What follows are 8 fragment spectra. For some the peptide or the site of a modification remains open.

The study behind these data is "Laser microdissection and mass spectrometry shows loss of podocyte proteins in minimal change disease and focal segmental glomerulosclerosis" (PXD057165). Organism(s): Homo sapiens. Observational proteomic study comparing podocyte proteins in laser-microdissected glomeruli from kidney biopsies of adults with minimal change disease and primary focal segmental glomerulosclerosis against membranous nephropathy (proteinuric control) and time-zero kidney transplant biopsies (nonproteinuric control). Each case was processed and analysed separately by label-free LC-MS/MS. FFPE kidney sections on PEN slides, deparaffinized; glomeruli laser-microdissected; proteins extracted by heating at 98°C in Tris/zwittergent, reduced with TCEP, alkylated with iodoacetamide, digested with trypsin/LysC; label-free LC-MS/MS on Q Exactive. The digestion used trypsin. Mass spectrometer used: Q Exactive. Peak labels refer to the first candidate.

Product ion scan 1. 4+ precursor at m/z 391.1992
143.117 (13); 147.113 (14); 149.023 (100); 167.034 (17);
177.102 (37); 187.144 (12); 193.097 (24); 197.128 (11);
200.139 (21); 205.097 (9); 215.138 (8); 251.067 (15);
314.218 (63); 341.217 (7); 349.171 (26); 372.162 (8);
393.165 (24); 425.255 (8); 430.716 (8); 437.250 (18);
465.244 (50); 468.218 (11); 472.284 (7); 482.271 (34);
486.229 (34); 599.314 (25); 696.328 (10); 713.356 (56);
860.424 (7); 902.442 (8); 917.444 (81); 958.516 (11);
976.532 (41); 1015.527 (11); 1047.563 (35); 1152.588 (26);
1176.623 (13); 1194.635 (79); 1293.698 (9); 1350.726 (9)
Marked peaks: [(917.444, "y(8)"), (713.356, "y(6)"), (465.244, "b(5)-NH3"), (482.271, "b(5)"), (486.229, "y(4)"), (349.171, "y(3)"), (599.314, "y(5)"), (200.139, "b(2)"), (147.113, "y(1)"), (468.218, "y(4)-H2O"), (696.328, "y(6)-NH3"), (430.716, "y(7)++"), (860.424, "y(7)")]
ID: K(+14.02)GPQGYGFNLHSDK, very likely, 90%
PTMs: methylation on K1
Source protein: Na(+)/H(+) exchange regulatory cofactor NHE-RF2 (NHERF2, Q15599)

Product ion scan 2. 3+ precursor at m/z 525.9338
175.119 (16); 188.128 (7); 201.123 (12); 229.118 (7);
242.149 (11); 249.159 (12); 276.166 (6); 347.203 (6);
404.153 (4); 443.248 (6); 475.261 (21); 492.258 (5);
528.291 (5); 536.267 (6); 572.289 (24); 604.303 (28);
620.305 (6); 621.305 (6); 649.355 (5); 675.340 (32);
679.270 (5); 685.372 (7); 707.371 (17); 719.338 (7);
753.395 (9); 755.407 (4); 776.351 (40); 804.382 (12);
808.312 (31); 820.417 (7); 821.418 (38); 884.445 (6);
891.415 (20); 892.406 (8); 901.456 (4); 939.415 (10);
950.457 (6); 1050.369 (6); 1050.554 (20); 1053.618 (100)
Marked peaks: [(675.340, "b(5)"), (175.119, "y(1)"), (804.382, "b(6)"), (276.166, "y(2)"), (901.456, "b(7)")]
ID: (+57.02)-VQVYQEPNRETR, toss-up, 40%; none of these, toss-up, 60%

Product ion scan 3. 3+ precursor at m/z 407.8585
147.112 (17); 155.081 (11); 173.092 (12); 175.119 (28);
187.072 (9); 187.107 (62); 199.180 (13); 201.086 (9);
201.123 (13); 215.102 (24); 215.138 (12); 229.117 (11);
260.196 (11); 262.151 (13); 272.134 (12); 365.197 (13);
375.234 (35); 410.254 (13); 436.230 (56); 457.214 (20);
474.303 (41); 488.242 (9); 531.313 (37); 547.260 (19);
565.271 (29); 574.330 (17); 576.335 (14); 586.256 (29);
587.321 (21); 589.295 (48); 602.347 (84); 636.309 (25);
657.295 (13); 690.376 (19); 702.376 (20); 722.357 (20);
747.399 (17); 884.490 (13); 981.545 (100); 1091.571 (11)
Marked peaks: [(436.230, "y(3)"), (586.256, "b(5)"), (565.271, "y(4)"), (175.119, "y(1)"), (636.309, "y(5)"), (457.214, "b(4)"), (547.260, "y(4)-H2O"), (657.295, "b(6)"), (272.134, "b(2)")]
ID: DRQGEAEFNR, near certain, 99%
PTMs: none
Source protein: Alpha-actinin-4 (ACTN4, O43707)
Peptide ends: one end was not made by the enzyme

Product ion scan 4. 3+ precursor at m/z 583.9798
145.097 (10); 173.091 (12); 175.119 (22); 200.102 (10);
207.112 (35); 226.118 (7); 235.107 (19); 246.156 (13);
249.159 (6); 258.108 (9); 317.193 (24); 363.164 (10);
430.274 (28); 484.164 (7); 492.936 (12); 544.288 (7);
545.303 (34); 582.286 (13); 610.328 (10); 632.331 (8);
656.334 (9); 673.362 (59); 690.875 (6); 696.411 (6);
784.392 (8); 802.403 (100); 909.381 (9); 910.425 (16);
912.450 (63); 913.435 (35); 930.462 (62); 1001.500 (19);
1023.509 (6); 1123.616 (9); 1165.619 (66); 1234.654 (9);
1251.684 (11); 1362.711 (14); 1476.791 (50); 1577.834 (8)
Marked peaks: [(1476.791, "y(12)"), (175.119, "y(1)"), (1362.711, "y(11)-NH3"), (173.091, "b(2)"), (492.936, "y(12)+++"), (1251.684, "y(10)"), (145.097, "a(2)"), (1234.654, "y(10)-NH3"), (1123.616, "y(9)"), (1577.834, "y(13)"), (696.411, "y(5)")]
ID: TATPQQAQEVHEK(+14.02)LR, long shot, 30%; TATPQQAQEVHE(+14.02)KLR, long shot, 5%; none of these, likely, 65%
These differ only in where the modification sits.

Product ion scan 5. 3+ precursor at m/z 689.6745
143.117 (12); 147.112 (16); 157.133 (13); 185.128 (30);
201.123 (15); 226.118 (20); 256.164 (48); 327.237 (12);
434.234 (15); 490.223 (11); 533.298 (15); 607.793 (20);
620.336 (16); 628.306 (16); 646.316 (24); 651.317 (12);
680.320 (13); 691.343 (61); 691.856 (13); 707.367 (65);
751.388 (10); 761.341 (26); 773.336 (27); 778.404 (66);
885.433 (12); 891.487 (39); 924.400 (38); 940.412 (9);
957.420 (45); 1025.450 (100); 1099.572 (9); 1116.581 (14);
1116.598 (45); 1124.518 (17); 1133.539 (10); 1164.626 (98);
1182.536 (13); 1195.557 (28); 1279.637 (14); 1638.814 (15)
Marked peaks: [(147.112, "y(1)"), (1638.814, "y(14)"), (201.123, "a(2)"), (751.388, "y(13)++")]
ID: DLEAHIDSANK(+27.99)NRDEAIK, long shot, 30%; none of these, likely, 70%

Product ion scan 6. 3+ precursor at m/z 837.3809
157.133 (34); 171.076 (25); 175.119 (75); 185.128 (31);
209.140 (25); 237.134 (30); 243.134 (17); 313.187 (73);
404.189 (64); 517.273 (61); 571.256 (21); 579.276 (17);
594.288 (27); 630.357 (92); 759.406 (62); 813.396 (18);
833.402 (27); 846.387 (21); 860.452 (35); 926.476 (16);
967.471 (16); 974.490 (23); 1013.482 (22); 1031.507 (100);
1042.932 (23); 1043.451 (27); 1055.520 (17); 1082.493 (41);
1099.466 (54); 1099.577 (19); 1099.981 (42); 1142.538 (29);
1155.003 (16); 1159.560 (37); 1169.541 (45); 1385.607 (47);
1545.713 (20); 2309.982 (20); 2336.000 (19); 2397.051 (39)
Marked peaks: [(1031.507, "y(9)"), (630.357, "y(5)"), (175.119, "y(1)"), (313.187, "b(3)"), (404.189, "y(3)"), (759.406, "y(6)"), (517.273, "y(4)"), (1099.466, "y(18)++"), (2397.051, "y(20)"), (1159.560, "y(10)"), (860.452, "y(7)"), (157.133, "a(2)"), (185.128, "b(2)"), (1142.538, "y(10)-NH3"), (1042.932, "y(17)++"), (974.490, "y(8)"), (1013.482, "y(9)-H2O"), (2336.000, "b(20)"), (813.396, "b(7)"), (243.134, "LE internal"), (1055.520, "b(9)"), (926.476, "b(8)"), (1155.003, "y(19)-NH3++")]
ID: IAQLEEELEEEQGNTELINDR plus a potassium ion in place of a proton (+37.956 Da), site not determined, very likely, 90%
Source protein: Myosin-9 (MYH9, P35579)

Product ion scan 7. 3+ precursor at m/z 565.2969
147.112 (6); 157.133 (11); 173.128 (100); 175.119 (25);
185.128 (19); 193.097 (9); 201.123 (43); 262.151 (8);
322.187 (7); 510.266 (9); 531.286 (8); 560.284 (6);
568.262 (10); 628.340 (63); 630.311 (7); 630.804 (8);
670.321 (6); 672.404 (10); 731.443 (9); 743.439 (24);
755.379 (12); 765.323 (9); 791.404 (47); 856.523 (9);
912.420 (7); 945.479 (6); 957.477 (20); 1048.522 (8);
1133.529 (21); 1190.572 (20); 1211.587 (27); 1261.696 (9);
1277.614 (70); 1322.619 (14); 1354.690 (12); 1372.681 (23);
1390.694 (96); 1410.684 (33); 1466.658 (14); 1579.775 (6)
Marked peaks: [(628.340, "b(6)-H2O"), (1410.684, "y(12)"), (1211.587, "y(10)"), (175.119, "y(1)"), (185.128, "b(2)"), (1322.619, "y(11)-NH3"), (755.379, "y(13)++"), (157.133, "a(2)"), (731.443, "y(6)"), (262.151, "y(2)"), (1048.522, "y(9)"), (670.321, "y(11)++")]
ID: IAVAQYSDDVK(+14.02)VESR, likely, 70%; IAVAQYSDDVKVE(+14.02)SR, long shot, 15%; none of these, long shot, 15%
These differ only in where the modification sits.
Source protein: Collagen alpha-3(VI) chain (COL6A3, P12111)

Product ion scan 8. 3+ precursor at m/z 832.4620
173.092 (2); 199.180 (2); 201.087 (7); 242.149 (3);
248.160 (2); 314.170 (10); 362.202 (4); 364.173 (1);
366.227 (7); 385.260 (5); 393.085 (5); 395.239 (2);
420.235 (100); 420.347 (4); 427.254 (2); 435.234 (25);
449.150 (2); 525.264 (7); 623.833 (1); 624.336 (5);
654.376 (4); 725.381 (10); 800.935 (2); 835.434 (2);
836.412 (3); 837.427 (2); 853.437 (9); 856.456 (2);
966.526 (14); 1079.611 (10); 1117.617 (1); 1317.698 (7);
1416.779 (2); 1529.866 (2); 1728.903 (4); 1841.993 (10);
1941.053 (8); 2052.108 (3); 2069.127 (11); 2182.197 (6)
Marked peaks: [(966.526, "y(8)"), (2069.127, "y(18)"), (1841.993, "y(16)"), (314.170, "b(3)"), (725.381, "y(6)"), (1079.611, "y(9)"), (853.437, "y(7)"), (1941.053, "y(17)"), (201.087, "b(2)"), (525.264, "y(4)"), (1317.698, "b(12)"), (2182.197, "y(19)"), (624.336, "y(5)"), (362.202, "y(3)"), (654.376, "b(6)"), (1728.903, "y(15)"), (836.412, "y(7)-NH3"), (242.149, "LQ internal"), (2052.108, "y(18)-NH3"), (173.092, "a(2)"), (1416.779, "b(13)"), (1529.866, "b(14)"), (856.456, "y(15)-NH3++"), (248.160, "y(2)"), (835.434, "y(7)-H2O"), (800.935, "y(14)++"), (427.254, "b(4)")]
ID: AELLQVLQSLEAVLIQTVYNTK with a sodium ion in place of a proton (+21.982 Da); the site is not settled, very likely, 90%
Source protein: Basement membrane-specific heparan sulfate proteoglycan core protein (HSPG2, P98160)